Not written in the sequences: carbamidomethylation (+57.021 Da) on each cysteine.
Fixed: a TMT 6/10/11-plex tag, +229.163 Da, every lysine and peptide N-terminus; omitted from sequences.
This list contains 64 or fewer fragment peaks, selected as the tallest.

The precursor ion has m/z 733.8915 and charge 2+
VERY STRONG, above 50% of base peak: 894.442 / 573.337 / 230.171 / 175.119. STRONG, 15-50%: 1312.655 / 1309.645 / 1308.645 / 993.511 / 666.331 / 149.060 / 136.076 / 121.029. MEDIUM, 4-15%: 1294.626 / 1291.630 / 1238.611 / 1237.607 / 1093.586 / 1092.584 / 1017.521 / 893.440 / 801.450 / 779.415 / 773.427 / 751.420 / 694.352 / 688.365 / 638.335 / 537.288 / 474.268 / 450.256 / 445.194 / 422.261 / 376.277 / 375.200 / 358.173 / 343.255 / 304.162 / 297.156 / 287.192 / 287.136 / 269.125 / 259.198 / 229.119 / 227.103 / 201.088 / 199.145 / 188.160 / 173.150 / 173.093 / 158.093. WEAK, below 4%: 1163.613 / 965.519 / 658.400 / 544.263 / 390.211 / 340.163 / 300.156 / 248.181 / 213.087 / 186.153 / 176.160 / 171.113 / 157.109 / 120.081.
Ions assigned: 136.076 [imm Y]; 157.109 [y1-18]; 158.093 [y1-17]; 171.113 [int VA]; 173.093 [int AE-28]; 175.119 [y1]; 199.145 [int VV]; 201.088 [int AE]; 229.119 [int LD]; 230.171 [cleaved tag]; 259.198 [a1]; 287.136 [y2-17]; 287.192 [b1]; 300.156 [int VAE]; 304.162 [y2]; 358.173 [y3-17]; 375.200 [y3]; 422.261 [a2]; 445.194 [int SELD]; 450.256 [b2]; 474.268 [y4]; 537.288 [b3]; 573.337 [y5]; 638.335 [a4]; 666.331 [b4]; 688.365 [y6]; 751.420 [a5]; 779.415 [b5]; 801.450 [y7]; 894.442 [b6]; 965.519 [a7]; 993.511 [b7]; 1017.521 [y9]; 1092.584 [b8]; 1093.586 [b8 iso1]; 1163.613 [b9]
Peptide call: GYSELDVVAER
Certainty: almost certain
Modifications: only the fixed ones; Precursor error: +4.7 ppm; Matched intensity: 71%; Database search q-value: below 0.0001; Measured neutral mass: 1465.768 Da

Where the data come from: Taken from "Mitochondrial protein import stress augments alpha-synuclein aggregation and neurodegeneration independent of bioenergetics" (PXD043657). Material from Mus musculus was analysed. Experimental condition: material: spinal cord, Triton X-100 insoluble fraction; extract: 0.5% Triton X-100 insoluble fraction. Proteolysis was carried out with trypsin. What were the spectra measured on? Orbitrap Fusion Lumos.